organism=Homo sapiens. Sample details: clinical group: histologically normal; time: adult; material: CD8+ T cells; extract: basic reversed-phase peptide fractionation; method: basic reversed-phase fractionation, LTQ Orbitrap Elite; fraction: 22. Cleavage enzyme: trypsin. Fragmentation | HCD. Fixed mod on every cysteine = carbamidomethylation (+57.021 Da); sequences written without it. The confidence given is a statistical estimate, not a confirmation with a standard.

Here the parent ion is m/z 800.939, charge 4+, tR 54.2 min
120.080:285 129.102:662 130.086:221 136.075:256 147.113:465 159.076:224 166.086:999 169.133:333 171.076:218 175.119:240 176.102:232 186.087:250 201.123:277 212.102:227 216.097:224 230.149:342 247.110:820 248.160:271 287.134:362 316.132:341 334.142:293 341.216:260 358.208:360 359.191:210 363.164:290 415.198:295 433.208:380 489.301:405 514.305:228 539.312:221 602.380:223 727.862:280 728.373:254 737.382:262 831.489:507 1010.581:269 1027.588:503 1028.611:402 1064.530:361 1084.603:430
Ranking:
1. VM[Oxidation]SVVQTKPVQTSAVTGQASTGPVTQIIQTK 90%
Modified residues: oxidation on M2
Chemical formula: C137H238N38O47S
Monoisotopic mass: 3199.7122 Da
Matched intensity: 56%
Measured neutral mass: 3199.727 Da
Explained peaks:
129.102 → y(1)-H2O
130.086 → y(1)-NH3
147.113 → y(1)
159.076 → SA internal
186.087 → GQ internal
201.123 → VT internal
230.149 → y(2)-H2O
247.110 → b(2)
248.160 → y(2)
287.134 → TGQ internal
316.132 → b(3)-H2O
334.142 → b(3)
358.208 → y(3)-H2O
359.191 → y(3)-NH3
415.198 → b(4)-H2O
433.208 → b(4)
489.301 → y(4)
514.305 → y(9)²⁺
602.380 → y(5)
728.373 → b(14)-NH3²⁺
831.489 → y(7)
1010.581 → y(9)-NH3